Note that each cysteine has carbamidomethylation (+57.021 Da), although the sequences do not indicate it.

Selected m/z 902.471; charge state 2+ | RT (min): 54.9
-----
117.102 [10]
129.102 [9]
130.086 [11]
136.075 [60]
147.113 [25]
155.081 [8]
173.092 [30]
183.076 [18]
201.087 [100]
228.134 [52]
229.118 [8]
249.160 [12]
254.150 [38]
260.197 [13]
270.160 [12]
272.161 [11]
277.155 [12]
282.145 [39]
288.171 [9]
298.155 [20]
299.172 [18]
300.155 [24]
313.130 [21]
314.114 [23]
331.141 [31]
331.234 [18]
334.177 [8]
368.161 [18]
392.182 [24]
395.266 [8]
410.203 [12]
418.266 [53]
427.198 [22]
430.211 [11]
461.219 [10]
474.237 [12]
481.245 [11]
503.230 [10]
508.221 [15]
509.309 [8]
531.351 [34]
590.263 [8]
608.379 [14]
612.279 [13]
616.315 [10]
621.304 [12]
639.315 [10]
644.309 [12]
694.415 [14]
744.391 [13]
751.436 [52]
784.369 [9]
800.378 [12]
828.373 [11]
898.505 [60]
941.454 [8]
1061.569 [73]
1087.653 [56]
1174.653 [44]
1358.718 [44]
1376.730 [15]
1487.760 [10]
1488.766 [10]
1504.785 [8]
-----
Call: EAVQW[Oxidation]LYFGYLSAIK
Confidence in the match: 90%
PTMs: oxidation on W5
Elemental formula: C88H126N18O23
Bond coverage: 13 of 14
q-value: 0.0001
Order taken from the database: E1-A2
Assignments: 129.102 y1-H2O+, 130.086 y1-NH3+, 136.075 imm Y, 147.113 y1+, 173.092 a2+, 183.076 b2-H2O+, 201.087 b2+, 228.134 int VQ, 249.160 int LY-CO, 260.197 y2+, 272.161 a3+, 277.155 int LY, 282.145 b3-H2O+, 299.172 int AVQ, 300.155 b3+, 331.141 int QW[Oxidation], 331.234 y3+, 334.177 int GYL, 368.161 int YFG, 410.203 b4-H2O+, 418.266 y4+, 430.211 int VQW[Oxidation], 481.245 int LYFG, 531.351 y5+, 612.279 b5-H2O+, 694.415 y6+, 751.436 y7+, 898.505 y8+, 1061.569 y9+, 1174.653 y10+, 1358.718 y11-H2O+, 1376.730 y11+, 1487.760 y12-NH3+, 1488.766 y12-NH3+ M+1, 1504.785 y12+

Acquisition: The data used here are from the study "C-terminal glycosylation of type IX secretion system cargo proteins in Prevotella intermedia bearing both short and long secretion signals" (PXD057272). The sample derives from Prevotella intermedia ATCC 25611 = DSM 20706. Experimental condition: strain: ATCC 25611; medium: brain-heart infusion and tryptic soy broth with hemin, vitamin K and cysteine; time: 24 h growth. Proteins were cut into peptides with trypsin. Spectrometer: Orbitrap Fusion Lumos.